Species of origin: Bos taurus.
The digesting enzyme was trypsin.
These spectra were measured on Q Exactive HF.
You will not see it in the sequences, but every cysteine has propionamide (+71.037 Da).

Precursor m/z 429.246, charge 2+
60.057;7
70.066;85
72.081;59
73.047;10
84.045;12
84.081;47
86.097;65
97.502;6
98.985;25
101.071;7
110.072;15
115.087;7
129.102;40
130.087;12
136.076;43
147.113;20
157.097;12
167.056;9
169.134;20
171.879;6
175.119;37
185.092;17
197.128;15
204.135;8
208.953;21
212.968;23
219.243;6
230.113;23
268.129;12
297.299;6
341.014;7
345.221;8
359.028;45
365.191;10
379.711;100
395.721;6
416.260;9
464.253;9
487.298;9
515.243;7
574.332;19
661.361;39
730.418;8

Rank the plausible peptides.
#1 VPSSAAAVR	secure

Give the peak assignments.
m/z 175.119: y1 +R
m/z 345.221: y3 +AV
m/z 416.260: y4 +A
m/z 487.298: y5 +A
m/z 574.332: y6 +S
m/z 661.361: y7 +S
m/z 379.711: y8++ +P
m/z 197.128: b2 +VP
m/z 169.134: a2
m/z 157.097: int(PS-CO)
m/z 185.092: int(PS)
m/z 230.113: int(SAA)
m/z 70.066: Imm-P
m/z 72.081: Imm-V

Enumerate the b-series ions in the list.
b2.

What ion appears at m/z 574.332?
m/z: 574.332 | Ion: y6 | Description: the last 6 residues (SAAAVR), charge 1+

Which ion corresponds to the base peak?
m/z 379.711 is assigned as y8++, that is, the last 8 residues (PSSAAAVR), charge 2+.